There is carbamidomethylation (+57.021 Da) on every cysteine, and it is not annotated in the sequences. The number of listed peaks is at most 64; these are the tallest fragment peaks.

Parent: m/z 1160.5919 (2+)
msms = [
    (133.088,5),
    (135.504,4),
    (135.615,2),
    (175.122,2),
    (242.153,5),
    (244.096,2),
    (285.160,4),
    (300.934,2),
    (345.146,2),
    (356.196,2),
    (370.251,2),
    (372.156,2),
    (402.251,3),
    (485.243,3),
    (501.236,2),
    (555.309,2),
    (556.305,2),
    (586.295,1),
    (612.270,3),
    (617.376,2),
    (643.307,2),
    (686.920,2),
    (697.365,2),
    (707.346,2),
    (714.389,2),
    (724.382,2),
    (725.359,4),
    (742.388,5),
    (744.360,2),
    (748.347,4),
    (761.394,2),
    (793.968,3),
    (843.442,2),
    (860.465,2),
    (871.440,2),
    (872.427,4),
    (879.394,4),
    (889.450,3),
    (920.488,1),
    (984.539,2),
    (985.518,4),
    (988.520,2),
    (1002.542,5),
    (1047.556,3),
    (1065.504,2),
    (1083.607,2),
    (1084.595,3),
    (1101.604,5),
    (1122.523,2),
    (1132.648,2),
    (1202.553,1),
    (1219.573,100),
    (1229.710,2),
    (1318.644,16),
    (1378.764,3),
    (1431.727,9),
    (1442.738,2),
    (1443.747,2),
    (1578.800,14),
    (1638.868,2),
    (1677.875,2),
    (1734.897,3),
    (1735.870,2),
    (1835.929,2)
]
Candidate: LQNETGVFLVPGSVMGCEGGLR (near certain)
Elemental formula: C99H162N28O32S2
Theoretical neutral mass: 2319.1351 Da
Share of listed intensity explained: 77%
Backbone bonds with an ion: 15 of 21
Precursor neutral mass: 2319.169 Da
Peaks accounted for:
mz,ion
175.122,y(1)
242.153,b(2)
244.096,NE internal
345.146,NET internal
356.196,b(3)
372.156,QNE internal
402.251,y(4)
485.243,b(4)
586.295,b(5)
643.307,b(6)
714.389,a(7)
724.382,b(7)-H2O
725.359,b(7)-NH3
742.388,b(7)
748.347,y(7)
871.440,b(8)-H2O
872.427,b(8)-NH3
879.394,y(8)
889.450,b(8)
984.539,b(9)-H2O
985.518,b(9)-NH3
1002.542,b(9)
1065.504,y(10)
1083.607,b(10)-H2O
1084.595,b(10)-NH3
1101.604,b(10)
1122.523,y(11)
1202.553,y(12)-NH3
1219.573,y(12)
1318.644,y(13)
1431.727,y(14)
1578.800,y(15)
1677.875,y(16)
1734.897,y(17)
1835.929,y(18)

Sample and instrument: Protease for the digest: trypsin. The instrument in this experiment was Q Exactive HF-X; ions were fragmented by HCD.